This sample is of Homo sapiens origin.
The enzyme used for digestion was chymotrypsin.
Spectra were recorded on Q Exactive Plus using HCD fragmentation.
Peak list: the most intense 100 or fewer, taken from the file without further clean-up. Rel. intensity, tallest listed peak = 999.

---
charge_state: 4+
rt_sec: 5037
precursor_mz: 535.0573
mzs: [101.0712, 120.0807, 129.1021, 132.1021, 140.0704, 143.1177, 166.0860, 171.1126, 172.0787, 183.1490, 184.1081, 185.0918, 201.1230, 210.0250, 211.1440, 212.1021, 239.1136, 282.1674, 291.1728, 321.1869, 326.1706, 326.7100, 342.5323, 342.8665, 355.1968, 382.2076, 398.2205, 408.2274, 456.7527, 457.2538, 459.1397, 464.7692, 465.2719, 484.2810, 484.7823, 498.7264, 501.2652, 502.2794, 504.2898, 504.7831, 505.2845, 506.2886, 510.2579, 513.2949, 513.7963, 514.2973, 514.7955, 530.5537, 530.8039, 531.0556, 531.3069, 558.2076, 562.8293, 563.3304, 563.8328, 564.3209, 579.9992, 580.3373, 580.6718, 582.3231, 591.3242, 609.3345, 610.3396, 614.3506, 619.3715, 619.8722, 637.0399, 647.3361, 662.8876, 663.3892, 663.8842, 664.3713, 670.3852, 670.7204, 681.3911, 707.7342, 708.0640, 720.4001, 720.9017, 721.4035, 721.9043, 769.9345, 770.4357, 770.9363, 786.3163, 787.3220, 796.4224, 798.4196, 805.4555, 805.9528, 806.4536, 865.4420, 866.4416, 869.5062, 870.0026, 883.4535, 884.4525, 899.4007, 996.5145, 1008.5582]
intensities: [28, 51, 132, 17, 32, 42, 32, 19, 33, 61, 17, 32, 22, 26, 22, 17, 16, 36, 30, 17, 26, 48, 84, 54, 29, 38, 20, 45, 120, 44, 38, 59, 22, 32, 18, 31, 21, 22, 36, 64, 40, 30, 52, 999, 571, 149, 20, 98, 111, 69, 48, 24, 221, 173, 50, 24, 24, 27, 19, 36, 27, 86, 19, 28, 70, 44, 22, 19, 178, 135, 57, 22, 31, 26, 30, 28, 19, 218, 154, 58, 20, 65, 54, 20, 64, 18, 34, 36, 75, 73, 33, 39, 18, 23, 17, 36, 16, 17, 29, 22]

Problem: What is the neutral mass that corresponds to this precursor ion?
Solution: 2136.200 Da, obtained as 4 × (m/z − 1.00728).

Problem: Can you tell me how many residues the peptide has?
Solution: It contains 20 residues.

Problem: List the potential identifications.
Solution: QTGIKAVDSLVPIGRGQREL 0.99

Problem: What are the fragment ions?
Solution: 101.0712: a1, 132.1021: y1, 143.1177: internal-GI-CO, 171.1126: internal-GI, 183.1490: internal-PI-CO, 201.1230: internal-SL, 211.1440: internal-PI, 212.1021: b2-H2O, 291.1728: b6-H2O(2+), 342.5323: y9(3+), 342.8665: y9(3+)+i, 382.2076: b4-H2O, 398.2205: b8-H2O(2+), 408.2274: y7(2+), 464.7692: y8(2+), 465.2719: y8(2+)+i, 504.2898: y9-H2O(2+), 504.7831: y9-NH3(2+), 505.2845: y9-NH3(2+)+i, 513.2949: y9(2+), 513.7963: y9(2+)+i, 514.2973: y9(2+)+2i, 514.7955: y9(2+)+3i, 530.5537: parent-H2O(4+), 530.8039: parent-NH3(4+), 531.0556: parent-NH3(4+)+i, 531.3069: parent-NH3(4+)+2i, 562.8293: y10(2+), 563.3304: y10(2+)+i, 563.8328: y10(2+)+2i, 579.9992: y16(3+), 580.3373: y16(3+)+i, 580.6718: y16(3+)+2i, 582.3231: b6-NH3, 619.3715: y11(2+), 619.8722: y11(2+)+i, 662.8876: y12(2+), 663.3892: y12(2+)+i, 670.3852: y19(3+), 670.7204: y19(3+)+i, 681.3911: b7-NH3, 720.4001: y13(2+), 720.9017: y13(2+)+i, 721.4035: y13(2+)+2i, 721.9043: y13(2+)+3i, 769.9345: y14(2+), 770.4357: y14(2+)+i, 770.9363: y14(2+)+2i, 796.4224: b8-NH3, 798.4196: y7-NH3, 805.4555: y15(2+), 805.9528: y15(2+)+i, 806.4536: y15(2+)+2i, 869.5062: y16(2+), 870.0026: y16(2+)+i, 883.4535: b9-NH3, 884.4525: b9-NH3+i, 1008.5582: y9-NH3